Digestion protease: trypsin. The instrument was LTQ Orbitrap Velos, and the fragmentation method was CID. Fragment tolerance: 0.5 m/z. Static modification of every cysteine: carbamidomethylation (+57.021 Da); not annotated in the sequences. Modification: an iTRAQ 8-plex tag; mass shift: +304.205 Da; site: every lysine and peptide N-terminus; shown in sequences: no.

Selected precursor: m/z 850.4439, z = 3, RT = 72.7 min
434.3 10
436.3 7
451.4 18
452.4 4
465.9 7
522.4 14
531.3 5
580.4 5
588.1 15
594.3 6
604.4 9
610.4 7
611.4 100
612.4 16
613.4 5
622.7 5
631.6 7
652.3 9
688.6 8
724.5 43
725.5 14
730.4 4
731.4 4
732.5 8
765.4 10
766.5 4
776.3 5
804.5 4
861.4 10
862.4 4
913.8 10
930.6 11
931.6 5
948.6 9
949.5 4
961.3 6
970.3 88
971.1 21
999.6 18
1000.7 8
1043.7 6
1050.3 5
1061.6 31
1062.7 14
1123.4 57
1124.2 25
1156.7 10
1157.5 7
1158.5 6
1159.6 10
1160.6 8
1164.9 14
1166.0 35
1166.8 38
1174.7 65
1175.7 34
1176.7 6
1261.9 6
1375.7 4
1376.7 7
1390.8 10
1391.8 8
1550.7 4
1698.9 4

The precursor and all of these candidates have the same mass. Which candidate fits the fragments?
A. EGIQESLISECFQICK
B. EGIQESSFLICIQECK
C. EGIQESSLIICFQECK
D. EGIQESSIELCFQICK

Which one? A, EGIQESLISECFQICK. In terms of matched b and y ions, the counts are 18 for A, 7 for B, 10 for C and 13 for D.

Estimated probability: 0.99
Ion assignments: 434.3 [b1], 451.4 [y1], 452.4 [y1 13C], 580.4 [y6 2+], 588.1 [b8 2+], 594.3 [y2-NH3], 604.4 [b3], 611.4 [y2], 612.4 [y2 13C], 631.6 [b9 2+], 688.6 [y8 2+], 724.5 [y3], 725.5 [y3 13C], 732.5 [b4], 861.4 [b5], 862.4 [b5 13C], 913.8 [b13 2+], 930.6 [b6-H2O], 931.6 [b6-H2O 13C], 948.6 [b6], 949.5 [b6 13C], 961.3 [b14-H2O 2+], 970.3 [b14 2+], 999.6 [y5], 1000.7 [y5 13C], 1043.7 [b7-H2O], 1061.6 [b7], 1062.7 [b7 13C], 1156.7 [b8-H2O], 1157.5 [b8-H2O 13C], 1159.6 [y6], 1160.6 [y6 13C], 1174.7 [b8], 1175.7 [b8 13C], 1261.9 [b9], 1375.7 [y8], 1390.8 [b10], 1391.8 [b10 13C]